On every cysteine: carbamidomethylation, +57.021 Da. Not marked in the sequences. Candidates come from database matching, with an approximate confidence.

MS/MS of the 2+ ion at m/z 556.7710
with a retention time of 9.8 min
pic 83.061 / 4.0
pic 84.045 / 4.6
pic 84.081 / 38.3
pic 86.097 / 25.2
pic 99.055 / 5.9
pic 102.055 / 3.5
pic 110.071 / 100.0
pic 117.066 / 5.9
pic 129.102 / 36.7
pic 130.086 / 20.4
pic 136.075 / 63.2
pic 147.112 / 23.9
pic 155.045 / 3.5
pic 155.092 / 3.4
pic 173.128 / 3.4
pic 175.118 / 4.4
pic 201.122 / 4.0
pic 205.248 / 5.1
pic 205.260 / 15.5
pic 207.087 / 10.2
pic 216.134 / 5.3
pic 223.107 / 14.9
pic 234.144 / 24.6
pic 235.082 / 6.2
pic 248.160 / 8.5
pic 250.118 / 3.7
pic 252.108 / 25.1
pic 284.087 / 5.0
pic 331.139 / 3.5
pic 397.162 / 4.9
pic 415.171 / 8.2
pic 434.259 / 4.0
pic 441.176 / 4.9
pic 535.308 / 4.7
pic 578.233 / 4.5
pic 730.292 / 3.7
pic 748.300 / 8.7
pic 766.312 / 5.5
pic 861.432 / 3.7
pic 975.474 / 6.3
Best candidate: HNYYTSISK
Est. probability: 99%
Close rivals: -
Chemical formula: C50H73N13O16; Calculated monoisotopic mass: 1111.5298 Da; Precursor mass error: -2.1 ppm; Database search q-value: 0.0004; Order not fixed by the main ion series: none
Peak annotations:
110.071  imm. H
136.075  imm. Y
84.081  imm. K-17
129.102  y(1)-18
86.097  imm. L/I
252.108  b(2)
234.144  y(2)
147.112  y(1)
130.086  y(1)-17
748.300  b(6)-18
415.171  b(3)
975.474  y(8)
235.082  b(2)-17
766.312  b(6)
216.134  y(2)-18
441.176  int(NYY)
397.162  b(3)-18
535.308  y(5)
578.233  b(4)
201.122  int(SI)
434.259  y(4)
861.432  y(7)
331.139  b(5)-18^2+
173.128  int(SI-28)

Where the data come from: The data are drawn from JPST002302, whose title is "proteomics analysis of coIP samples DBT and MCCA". Sample: Mus musculus. Experimental condition: genotype: wild type; treatment: anti-MCCA antibody pull-down. For digestion, trypsin was used. Instrument: Q Exactive, HCD.